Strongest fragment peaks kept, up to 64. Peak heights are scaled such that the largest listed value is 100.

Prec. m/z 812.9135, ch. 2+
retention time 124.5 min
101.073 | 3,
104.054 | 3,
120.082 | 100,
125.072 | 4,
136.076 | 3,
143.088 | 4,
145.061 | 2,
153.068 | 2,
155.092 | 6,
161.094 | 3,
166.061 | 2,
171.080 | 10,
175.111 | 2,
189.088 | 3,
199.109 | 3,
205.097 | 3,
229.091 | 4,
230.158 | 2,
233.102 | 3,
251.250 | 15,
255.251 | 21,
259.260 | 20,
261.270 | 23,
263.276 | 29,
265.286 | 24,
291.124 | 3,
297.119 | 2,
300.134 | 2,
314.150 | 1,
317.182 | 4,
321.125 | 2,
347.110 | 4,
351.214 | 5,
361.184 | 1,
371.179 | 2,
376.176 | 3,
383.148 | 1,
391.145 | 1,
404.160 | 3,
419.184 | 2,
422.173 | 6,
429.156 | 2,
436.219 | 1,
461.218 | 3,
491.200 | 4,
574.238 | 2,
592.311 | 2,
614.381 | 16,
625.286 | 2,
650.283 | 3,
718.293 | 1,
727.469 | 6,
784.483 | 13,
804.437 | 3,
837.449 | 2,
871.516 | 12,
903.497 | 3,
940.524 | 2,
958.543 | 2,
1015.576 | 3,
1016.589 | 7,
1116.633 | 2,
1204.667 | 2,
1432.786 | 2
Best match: (+42.01)-MFTSTGSSGLYK(+304.21)
How sure: 99%
Could also be: n/a
Elemental formula: C66[13C]7H114N14[15N]2O23S
Matched intensity: 42%
Cleavages seen: 9 of 11
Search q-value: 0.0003
Source protein: Ubiquitin-associated domain-containing protein 2 (Ubac2, A0A8C2MJ76)
Residues: 1-12
Taxon: Cricetulus griseus
Precursor neutral mass: 1623.812 Da
Order not fixed by the main ion series: M1-F2, Y11-K12
Annotation: y2 at 614.381; y3 at 727.469; y4 at 784.483; y5 at 871.516; y6 at 958.543; y7 at 1015.576; y8 at 1116.633; b2 at 321.125; b3 at 422.173; y6-H2O at 940.524; b3-H2O at 404.160; b4-H2O at 491.200; internal-GS at 145.061; internal-TS at 189.088; M immonium at 104.054; F immonium at 120.082; Y immonium at 136.076

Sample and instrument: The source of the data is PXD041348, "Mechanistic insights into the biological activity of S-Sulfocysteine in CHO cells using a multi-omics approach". Species sampled: Cricetulus griseus. Sample conditions: run type: fraction series; strain: CHO-K1 GS; material: cells; extract: tryptic peptides, high pH reversed-phase fraction; fraction: fraction 3. Enzyme: trypsin. Which instrument? timsTOF Pro.